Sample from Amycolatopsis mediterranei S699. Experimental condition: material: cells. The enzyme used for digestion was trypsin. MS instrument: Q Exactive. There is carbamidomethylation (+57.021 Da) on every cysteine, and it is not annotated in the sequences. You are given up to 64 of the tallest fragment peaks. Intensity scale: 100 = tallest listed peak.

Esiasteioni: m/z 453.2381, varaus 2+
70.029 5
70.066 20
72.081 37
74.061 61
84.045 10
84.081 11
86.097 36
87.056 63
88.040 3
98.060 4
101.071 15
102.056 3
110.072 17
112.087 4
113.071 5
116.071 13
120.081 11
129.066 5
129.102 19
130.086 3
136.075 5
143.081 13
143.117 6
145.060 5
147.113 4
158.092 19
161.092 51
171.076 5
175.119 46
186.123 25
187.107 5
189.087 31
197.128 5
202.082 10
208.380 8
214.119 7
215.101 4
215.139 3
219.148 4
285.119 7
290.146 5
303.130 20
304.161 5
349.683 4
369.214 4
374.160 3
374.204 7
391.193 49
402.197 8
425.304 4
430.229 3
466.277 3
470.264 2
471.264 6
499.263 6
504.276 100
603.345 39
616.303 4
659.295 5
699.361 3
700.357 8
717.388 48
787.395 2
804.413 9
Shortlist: {"TSNVLTDR": "99%"}
Mods: none | Error: +0.3 ppm | Intensity explained: 74% | Bond coverage: 7 of 7 | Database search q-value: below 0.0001 | Protein match: Pyridoxamine 5'-phosphate oxidase (RAM_03245, A0A9R0NR87) | Taxon: Amycolatopsis mediterranei | Precursor neutral mass: 904.462 Da
Fragment ions:
- imm. V, 72.081
- a1, 74.061
- imm. L/I, 86.097
- imm. N, 87.056
- imm. D, 88.040
- imm. R-NH3, 112.087
- y1-NH3, 158.092
- a2, 161.092
- b2-H2O, 171.076
- y1, 175.119
- int(NV-CO), 186.123
- b2, 189.087
- int(LT-H2O), 197.128
- int(SN), 202.082
- int(NV), 214.119
- int(LT), 215.139
- b3-H2O, 285.119
- y2, 290.146
- b3, 303.130
- a4, 374.204
- y3, 391.193
- b4, 402.197
- y4, 504.276
- y5, 603.345
- y6-NH3, 700.357
- y6, 717.388
- y7-NH3, 787.395
- y7, 804.413